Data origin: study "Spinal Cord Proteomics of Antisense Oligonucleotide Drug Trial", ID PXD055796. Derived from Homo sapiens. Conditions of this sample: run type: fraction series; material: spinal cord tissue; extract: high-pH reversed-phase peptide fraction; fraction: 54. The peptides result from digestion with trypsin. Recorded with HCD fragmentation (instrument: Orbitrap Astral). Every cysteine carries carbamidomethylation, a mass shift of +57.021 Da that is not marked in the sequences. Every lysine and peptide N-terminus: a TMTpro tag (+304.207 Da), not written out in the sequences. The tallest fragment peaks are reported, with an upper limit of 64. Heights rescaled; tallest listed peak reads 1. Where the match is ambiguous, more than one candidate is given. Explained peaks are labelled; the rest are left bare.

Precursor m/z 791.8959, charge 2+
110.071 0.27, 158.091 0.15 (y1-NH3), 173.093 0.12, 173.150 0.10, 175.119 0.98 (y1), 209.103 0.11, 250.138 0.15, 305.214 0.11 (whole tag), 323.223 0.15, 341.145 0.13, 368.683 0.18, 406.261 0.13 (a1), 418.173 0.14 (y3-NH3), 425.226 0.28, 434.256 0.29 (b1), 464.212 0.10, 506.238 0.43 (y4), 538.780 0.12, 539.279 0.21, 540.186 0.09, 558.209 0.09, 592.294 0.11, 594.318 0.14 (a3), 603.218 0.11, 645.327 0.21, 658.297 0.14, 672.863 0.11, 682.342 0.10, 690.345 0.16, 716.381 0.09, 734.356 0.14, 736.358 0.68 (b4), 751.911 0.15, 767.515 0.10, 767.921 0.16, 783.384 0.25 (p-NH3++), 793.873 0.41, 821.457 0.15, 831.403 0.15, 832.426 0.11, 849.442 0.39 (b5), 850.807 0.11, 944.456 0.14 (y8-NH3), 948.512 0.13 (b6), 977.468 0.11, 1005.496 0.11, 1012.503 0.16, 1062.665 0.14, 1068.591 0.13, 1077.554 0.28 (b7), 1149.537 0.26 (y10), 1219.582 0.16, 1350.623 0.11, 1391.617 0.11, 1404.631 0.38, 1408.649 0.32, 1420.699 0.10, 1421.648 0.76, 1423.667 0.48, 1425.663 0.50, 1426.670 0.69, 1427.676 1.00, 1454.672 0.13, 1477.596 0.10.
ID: EGMNIVEAMER (0.99)
Mods: only the fixed ones; Elemental formula: C59[13C]7H112N16[15N]2O22S2; Species: Homo sapiens; Observed mass: 1581.777 Da